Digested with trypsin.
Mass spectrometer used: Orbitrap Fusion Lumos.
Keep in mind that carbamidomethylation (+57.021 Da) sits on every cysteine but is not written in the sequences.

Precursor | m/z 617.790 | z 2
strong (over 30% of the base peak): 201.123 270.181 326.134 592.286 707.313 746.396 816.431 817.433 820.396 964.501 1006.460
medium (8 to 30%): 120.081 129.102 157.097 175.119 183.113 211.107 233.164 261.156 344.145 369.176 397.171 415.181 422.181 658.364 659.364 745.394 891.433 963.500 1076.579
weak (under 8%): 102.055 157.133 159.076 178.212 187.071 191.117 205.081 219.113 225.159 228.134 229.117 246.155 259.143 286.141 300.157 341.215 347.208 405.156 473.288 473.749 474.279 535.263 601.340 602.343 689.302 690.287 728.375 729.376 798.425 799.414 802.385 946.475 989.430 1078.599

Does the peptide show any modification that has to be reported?
Modifications to report: none.

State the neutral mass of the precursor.
1233.565 Da. Working: subtract the proton mass 1.00728 from the m/z, then multiply by 2.

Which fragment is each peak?
* 175.119 = y1
* 422.181 = y3
* 535.263 = y4
* 592.286 = y5
* 707.313 = y6
* 820.396 = y7
* 891.433 = y8
* 1006.460 = y9
* 229.117 = b2
* 344.145 = b3
* 415.181 = b4
* 405.156 = y3-NH3
* 689.302 = y6-H2O
* 690.287 = y6-NH3
* 802.385 = y7-H2O
* 989.430 = y9-NH3
* 211.107 = b2-H2O
* 326.134 = b3-H2O
* 397.171 = b4-H2O
* 102.055 = a1
* 201.123 = a2
* 159.076 = DA-CO internal
* 187.071 = DA internal
* 286.141 = VDA internal

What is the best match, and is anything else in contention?
EVDALDGLCSR
How sure: confident
Other candidates: none close

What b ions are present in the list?
b2, b3 and b4.

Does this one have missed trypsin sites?
Zero missed sites.

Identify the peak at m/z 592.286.
The ion observed at m/z 592.286 is y5. It represents the last 5 residues (GLCSR), charge 1+.